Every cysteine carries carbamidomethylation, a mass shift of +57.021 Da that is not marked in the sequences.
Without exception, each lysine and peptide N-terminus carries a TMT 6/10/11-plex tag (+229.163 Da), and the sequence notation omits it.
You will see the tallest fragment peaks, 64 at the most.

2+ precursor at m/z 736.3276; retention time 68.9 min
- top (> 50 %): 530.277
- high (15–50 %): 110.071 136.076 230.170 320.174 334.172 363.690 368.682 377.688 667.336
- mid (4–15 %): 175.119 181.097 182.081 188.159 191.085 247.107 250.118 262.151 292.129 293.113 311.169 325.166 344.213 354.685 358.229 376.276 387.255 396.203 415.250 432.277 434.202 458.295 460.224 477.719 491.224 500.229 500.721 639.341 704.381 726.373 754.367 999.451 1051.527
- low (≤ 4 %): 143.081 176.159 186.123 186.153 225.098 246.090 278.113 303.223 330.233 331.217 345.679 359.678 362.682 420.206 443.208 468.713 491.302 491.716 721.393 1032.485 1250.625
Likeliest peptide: NADHSMNYQY, probability 99%
Molecular formula: C60[13C]4H91N16[15N]O21S
Calculated mass: 1470.6401 Da
Intensity explained: 62%
Specificity: one end was not made by the enzyme
Residues whose order the peaks leave open: Y8-Q9
Fragment annotation: 110.07 = immonium H, 136.08 = immonium Y, 182.08 = y1, 225.10 = int(HS), 230.17 = tag ion, 246.09 = int(MN), 250.12 = int(NY-CO), 278.11 = int(NY), 292.13 = y2-H2O, 293.11 = y2-NH3, 344.21 = b1, 368.68 = b5-H2O++, 377.69 = b5++, 387.26 = a2, 415.25 = b2, 434.20 = b6-H2O++, 443.21 = b6++, 491.22 = b7-H2O++, 491.72 = b7-NH3++, 500.23 = b7++, 530.28 = b3, 639.34 = a4, 667.34 = b4, 726.37 = a5, 754.37 = b5, 999.45 = b7

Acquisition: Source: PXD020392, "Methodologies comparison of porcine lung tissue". The sample was prepared from Sus scrofa domesticus. Conditions of this sample: material: lung tissue; tmt mix: control and hydrogen sulfide inhalation lung samples; fraction: fraction 4. Peptides were generated by digestion with trypsin. Fragment spectra were generated by HCD and measured on Orbitrap Fusion Lumos.